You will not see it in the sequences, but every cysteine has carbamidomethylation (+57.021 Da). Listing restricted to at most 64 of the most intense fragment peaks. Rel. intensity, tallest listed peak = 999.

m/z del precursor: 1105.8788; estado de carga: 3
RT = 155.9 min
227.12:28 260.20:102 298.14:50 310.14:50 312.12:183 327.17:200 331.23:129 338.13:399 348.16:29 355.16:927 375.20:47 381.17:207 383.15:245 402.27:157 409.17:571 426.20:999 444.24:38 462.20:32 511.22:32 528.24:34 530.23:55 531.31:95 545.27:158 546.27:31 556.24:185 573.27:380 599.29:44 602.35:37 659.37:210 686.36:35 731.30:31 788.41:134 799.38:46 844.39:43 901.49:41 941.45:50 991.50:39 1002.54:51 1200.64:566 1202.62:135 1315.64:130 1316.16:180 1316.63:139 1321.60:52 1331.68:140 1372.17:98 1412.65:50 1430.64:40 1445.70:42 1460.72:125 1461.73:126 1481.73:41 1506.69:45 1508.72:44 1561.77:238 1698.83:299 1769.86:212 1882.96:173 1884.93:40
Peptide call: [+26.0157]-QAEAFLNNQEYVLAHTEMPTTLEGAEAAIK (confidence 0.75); else something else (confidence 0.25)
Precursor neutral mass: 3314.615 Da
Annotated peaks:
227.12:28(unknown) 260.20:102(y(2)) 298.14:50(unknown) 310.14:50(unknown) 312.12:183(unknown) 327.17:200(a(3)) 331.23:129(y(3)) 338.13:399(b(3)-NH3) 348.16:29(internal EAF) 355.16:927(b(3)) 375.20:47(internal FLN) 381.17:207(unknown) 383.15:245(unknown) 402.27:157(y(4)) 409.17:571(b(4)-NH3) 426.20:999(b(4)) 444.24:38(unknown) 462.20:32(unknown) 511.22:32(unknown) 528.24:34(unknown) 530.23:55(unknown) 531.31:95(y(5)) 545.27:158(a(5)) 546.27:31(unknown) 556.24:185(b(5)-NH3) 573.27:380(b(5)) 599.29:44(unknown) 602.35:37(y(6)) 659.37:210(y(7)) 686.36:35(unknown) 731.30:31(unknown) 788.41:134(y(8)) 799.38:46(unknown) 844.39:43(unknown) 901.49:41(y(9)) 941.45:50(unknown) 991.50:39(unknown) 1002.54:51(y(10)) 1200.64:566(y(12)) 1202.62:135(unknown) 1315.64:130(y(24)^2+) 1316.16:180(unknown) 1316.63:139(unknown) 1321.60:52(unknown) 1331.68:140(y(13)) 1372.17:98(y(25)^2+) 1412.65:50(unknown) 1430.64:40(unknown) 1445.70:42(y(26)^2+) 1460.72:125(y(14)) 1461.73:126(y(14) M+1) 1481.73:41(unknown) 1506.69:45(unknown) 1508.72:44(unknown) 1561.77:238(y(15)) 1698.83:299(y(16)) 1769.86:212(y(17)) 1882.96:173(y(18)) 1884.93:40(unknown)

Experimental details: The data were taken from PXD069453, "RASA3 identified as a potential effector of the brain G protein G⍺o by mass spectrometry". Species: Mus musculus. The protease here was trypsin. Recorded on Q Exactive Plus.